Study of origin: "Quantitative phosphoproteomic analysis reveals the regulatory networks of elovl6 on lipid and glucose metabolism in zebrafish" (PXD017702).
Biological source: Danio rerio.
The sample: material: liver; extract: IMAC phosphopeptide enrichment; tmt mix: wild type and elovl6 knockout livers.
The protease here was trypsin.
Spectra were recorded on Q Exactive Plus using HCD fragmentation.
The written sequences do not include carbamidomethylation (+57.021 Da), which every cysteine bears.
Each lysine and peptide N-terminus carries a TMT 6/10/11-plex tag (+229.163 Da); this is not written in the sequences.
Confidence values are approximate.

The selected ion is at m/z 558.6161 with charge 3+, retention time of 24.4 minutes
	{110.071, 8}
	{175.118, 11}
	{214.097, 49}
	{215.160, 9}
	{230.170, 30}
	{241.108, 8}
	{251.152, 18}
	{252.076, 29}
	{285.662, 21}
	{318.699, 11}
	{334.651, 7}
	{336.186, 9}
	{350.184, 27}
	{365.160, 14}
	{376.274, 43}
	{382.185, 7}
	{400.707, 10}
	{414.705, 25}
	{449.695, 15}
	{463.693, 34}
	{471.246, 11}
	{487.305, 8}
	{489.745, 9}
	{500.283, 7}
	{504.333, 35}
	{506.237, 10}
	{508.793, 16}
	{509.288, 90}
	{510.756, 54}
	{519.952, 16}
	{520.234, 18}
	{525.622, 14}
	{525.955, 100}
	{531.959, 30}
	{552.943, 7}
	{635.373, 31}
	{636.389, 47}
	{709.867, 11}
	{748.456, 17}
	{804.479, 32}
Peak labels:
  376.274 y1 +K
  504.333 y2 +Q
  635.373 y3 +M
  748.456 y4 +L
  336.186 y6+++ +EE
  251.152 b2++ +RD
  334.651 b3++ +S[Phospho]
  463.693 b5++ +EE
  520.234 b6++ +L
  487.305 y2-NH3
  285.662 b3-H3PO4++
  350.184 b4-H3PO4++
  414.705 b5-H3PO4++
  471.246 b6-H3PO4++
  525.955 precursor-H3PO4+++
  552.943 precursor-NH3+++
  230.170 whole tag
Putative IDs: {"RDS[Phospho]EELMQK": "near certain"}
Chemical formula: C61[13C]8H119N16[15N]2O25PS
Calculated monoisotopic mass: 1672.8261 Da
Mass error: +0.2 ppm
Explained intensity: 47%
Backbone bonds with an ion: 6 of 8
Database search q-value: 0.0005
Protein: Uncharacterized protein si:ch211-250g4.3 (si:ch211-250g4.3, A0A8N7T6X5)
Measured neutral mass: 1672.826 Da